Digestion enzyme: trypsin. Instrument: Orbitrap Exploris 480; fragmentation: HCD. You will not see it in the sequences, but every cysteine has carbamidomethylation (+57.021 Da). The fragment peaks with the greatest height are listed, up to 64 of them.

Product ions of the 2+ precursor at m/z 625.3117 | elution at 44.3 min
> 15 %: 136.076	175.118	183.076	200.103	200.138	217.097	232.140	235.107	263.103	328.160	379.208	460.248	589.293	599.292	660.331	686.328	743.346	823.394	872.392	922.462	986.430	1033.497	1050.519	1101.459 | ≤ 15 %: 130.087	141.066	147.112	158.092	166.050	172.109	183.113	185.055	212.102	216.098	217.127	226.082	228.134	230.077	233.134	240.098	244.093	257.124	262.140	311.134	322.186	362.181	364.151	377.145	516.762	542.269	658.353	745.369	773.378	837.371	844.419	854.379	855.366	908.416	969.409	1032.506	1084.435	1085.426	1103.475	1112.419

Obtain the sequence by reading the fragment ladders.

Precursor m/z 625.3117 at 2+ works out to 1248.609 Da neutral mass.

y series, reading in from the C-terminus, initial value water plus a proton (19.018):
y1 175.118: +156.100 = R
y2 232.140: +57.022 = G
y4 460.248: +228.108 = a gap that could be D + L/I, or E + V, or M + P
y5 589.293: +129.045 = E
y6 660.331: +71.038 = A
y7 823.394: +163.063 = Y
y8 922.462: +99.068 = V
y9 1050.519: +128.057 = Q
From the last y ion to the intact peptide (MH+): 199.10 = a gap that could be A + Q

b series read N-terminus first; origin at a proton (1.007):
b2 200.103: +199.096 = a gap that could be A + Q
b3 328.160: +128.057 = Q

These singly charged ions give only part of the sequence: [199.096 Da]QVYAE[228.108 Da]GR.

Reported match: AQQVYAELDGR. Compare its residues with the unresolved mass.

AQ accounts for the 199.096 gap (calc. 199.096).
LD accounts for the 228.108 gap (calc. 228.111).
The whole peptide comes to 1248.610 Da, against 1248.609 measured.

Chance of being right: 99%
Peaks accounted for: immonium Y (136.08), y1-NH3 (158.09), a2 (172.11), y1 (175.12), b2-NH3 (183.08), b2 (200.10), int. QV-CO (200.14), int. QV (228.13), y2 (232.14), int. YA (235.11), int. QQ (257.12), b3-NH3 (311.13), b3 (328.16), int. YAE (364.15), y4 (460.25), y9-H2O^2+ (516.76), y5 (589.29), y6 (660.33), y7 (823.39), y8 (922.46), y9-H2O (1032.51), y9-NH3 (1033.50), y9 (1050.52)
Another precursor seems to contribute: FDNEGSGYGFR (2+), giving b2 (263.10), y2 (322.19), b3 (377.15), y3 (379.21), y4 (542.27), y5 (599.29), y6 (686.33), y7 (743.35), y8 (872.39), y9 (986.43), y10 (1101.46)